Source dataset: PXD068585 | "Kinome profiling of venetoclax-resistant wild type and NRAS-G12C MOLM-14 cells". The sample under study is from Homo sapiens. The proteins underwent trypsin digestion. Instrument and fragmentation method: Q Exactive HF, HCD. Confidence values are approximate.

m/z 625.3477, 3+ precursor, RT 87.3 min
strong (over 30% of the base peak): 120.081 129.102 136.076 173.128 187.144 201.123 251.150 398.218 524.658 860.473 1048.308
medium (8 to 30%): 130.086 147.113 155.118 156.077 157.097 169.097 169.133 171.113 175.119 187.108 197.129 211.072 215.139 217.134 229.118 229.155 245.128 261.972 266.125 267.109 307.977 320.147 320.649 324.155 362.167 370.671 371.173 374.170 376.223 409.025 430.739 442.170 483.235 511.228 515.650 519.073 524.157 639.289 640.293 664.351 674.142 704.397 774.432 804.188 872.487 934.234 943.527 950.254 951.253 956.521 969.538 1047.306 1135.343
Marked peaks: nothing assigned
Assignment: unknown